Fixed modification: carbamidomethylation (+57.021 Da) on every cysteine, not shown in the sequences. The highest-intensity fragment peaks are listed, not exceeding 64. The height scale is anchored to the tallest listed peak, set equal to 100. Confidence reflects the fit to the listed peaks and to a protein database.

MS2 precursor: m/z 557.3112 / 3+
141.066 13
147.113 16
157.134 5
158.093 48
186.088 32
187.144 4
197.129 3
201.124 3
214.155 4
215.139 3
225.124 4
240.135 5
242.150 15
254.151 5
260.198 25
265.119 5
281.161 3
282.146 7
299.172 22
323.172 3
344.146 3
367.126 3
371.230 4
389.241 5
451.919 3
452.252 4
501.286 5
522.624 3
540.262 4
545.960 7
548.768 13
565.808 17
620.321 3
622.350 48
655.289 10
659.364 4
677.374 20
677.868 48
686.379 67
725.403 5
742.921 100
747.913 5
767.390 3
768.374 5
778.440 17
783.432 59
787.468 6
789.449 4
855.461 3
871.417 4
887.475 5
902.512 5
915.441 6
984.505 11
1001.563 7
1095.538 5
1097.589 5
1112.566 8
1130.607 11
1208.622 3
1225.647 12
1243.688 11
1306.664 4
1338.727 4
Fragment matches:
147.113 → y1 +K
260.198 → y2 +L
389.241 → y3 +E
787.468 → y6 +RLE
1001.563 → y8 +VD
501.286 → y8++
1130.607 → y9 +E
565.808 → y9++
1243.688 → y10 +L
622.350 → y10++
686.379 → y11++ +Q
742.921 → y12++ +L
778.440 → y13++ +A
186.088 → b2 +NA
299.172 → b3 +L
371.230 → y3-H2O
677.374 → y11-H2O++
677.868 → y11-NH3++
281.161 → b3-H2O
282.146 → b3-NH3
158.093 → a2
214.155 → internal-LQ-CO
242.150 → internal-LQ
344.146 → internal-EVD
Assignment: NALQLEVDRLEELK, confident
Modified residues: none
Formula: C72H124N20O25
Matched intensity: 68%
Bonds covered: 10 of 13
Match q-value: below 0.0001
Stretches of unproven order: V7-D8, R9-E11

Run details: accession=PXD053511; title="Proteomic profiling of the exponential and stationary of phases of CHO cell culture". Derived from Cricetulus griseus. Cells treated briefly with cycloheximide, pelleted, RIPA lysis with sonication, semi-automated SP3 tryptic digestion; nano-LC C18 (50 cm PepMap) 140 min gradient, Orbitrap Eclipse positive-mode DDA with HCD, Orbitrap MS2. Sample conditions: strain: CHO-K1GS (non-antibody producing); material: cell pellet; medium: CD FortiCHO with 4 mM L-glutamine; treatment: cycloheximide before harvest; dose: 100 µg/ml for 5 min; time: 96 h (exponential phase). Enzyme used for proteolysis: trypsin. MS2 spectra: HCD, acquired on Orbitrap Eclipse.